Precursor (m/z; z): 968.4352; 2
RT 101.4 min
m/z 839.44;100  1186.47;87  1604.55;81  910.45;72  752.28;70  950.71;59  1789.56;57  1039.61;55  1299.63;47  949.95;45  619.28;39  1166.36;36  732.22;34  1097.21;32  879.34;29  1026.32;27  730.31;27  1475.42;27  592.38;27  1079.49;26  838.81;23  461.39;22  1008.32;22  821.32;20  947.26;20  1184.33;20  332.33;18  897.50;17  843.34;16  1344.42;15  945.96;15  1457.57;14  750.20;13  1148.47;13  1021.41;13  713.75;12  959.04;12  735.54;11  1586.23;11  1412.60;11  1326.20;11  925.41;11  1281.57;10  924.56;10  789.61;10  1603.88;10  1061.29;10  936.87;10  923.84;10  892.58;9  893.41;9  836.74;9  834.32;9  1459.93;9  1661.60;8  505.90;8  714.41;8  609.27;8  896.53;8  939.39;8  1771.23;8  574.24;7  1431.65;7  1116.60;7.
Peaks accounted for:
  332.33 y3
  461.39 y4
  574.24 y5-18
  592.38 y5
  609.27 a5
  619.28 b5-18
  732.22 b6-18
  750.20 b6
  752.28 y6
  821.32 y7-18
  839.44 y7
  843.34 y14^2+
  879.34 b7-18
  897.50 b7
  910.45 y8
  1021.41 y9-18
  1026.32 b8
  1039.61 y9
  1079.49 b9-18
  1184.33 b10
  1186.47 y10
  1281.57 y11-18
  1299.63 y11
  1344.42 b11
  1412.60 y12
  1457.57 b12-18
  1475.42 b12
  1604.55 b13
  1661.60 b14
  1789.56 b15
Likeliest peptide: SYSWLLFEASC(cam)MEGQK [99%]
PTMs: carbamidomethylation on C11
Elemental formula: C86H126N20O27S2
Calculated mass: 1934.8543 Da
Matched intensity: 66%
Cleavages seen: 13 of 15
Observed mass: 1934.856 Da
Order not fixed by the main ion series: S1-Y2, S3-W4

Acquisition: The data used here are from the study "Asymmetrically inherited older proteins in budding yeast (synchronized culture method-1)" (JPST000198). The sample is from Saccharomyces cerevisiae. Recorded for this sample: material: daughter cells; treatment: alpha-factor synchronization; time: one cell cycle after G1 release; fraction: fraction 5. Digested with trypsin. The mass spectrometer was LTQ Orbitrap. MS2 resolution: low (0.5 m/z tolerance).